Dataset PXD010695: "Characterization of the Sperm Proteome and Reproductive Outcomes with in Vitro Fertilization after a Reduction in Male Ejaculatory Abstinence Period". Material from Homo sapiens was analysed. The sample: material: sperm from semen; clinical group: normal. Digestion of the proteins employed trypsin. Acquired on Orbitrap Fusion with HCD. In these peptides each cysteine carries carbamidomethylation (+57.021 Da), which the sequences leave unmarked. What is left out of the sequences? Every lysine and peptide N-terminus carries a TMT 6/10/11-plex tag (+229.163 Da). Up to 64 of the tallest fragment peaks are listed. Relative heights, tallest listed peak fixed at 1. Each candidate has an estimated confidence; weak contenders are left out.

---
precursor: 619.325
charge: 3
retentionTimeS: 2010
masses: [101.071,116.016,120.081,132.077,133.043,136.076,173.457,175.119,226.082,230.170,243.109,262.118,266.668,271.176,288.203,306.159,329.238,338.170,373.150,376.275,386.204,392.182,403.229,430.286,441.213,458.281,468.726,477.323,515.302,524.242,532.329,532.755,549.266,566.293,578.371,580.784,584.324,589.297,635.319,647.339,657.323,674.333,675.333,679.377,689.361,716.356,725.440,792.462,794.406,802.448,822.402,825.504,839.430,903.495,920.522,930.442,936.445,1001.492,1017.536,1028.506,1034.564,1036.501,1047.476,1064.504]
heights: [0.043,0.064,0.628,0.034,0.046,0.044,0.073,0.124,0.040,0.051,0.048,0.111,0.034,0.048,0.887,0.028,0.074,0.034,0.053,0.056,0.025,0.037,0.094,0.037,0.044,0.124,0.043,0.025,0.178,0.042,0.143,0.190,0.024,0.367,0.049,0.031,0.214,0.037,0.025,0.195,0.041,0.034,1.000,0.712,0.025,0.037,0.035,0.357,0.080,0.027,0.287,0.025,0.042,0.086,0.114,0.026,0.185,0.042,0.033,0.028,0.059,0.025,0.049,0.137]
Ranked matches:
1) VEGCFNQLLYDIR | 99%
Calculated mass: 1854.9501 Da; Bond coverage: 12 of 12; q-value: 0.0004; Taxon: Homo sapiens; Precursor neutral mass: 1854.953 Da; Order not fixed by the main ion series: none
Peaks accounted for: 101.071 (imm(Q)), 120.081 (imm(F)), 133.043 (imm(C(cam))), 136.076 (imm(Y)), 175.119 (y1), 230.170 (cleaved tag), 243.109 (NQ internal), 262.118 (FN internal), 271.176 (y2-NH3), 288.203 (y2), 329.238 (b1), 386.204 (y3-NH3), 392.182 (LYD internal), 403.229 (y3), 430.286 (a2), 458.281 (b2), 515.302 (b3), 549.266 (y4-NH3), 566.293 (y4), 647.339 (a4), 657.323 (b4-H2O), 675.333 (b4), 679.377 (y5), 792.462 (y6), 794.406 (a5), 822.402 (b5), 903.495 (y7-NH3), 920.522 (y7), 936.445 (b6), 1017.536 (y8-NH3), 1034.564 (y8), 1047.476 (b7-NH3), 1064.504 (b7)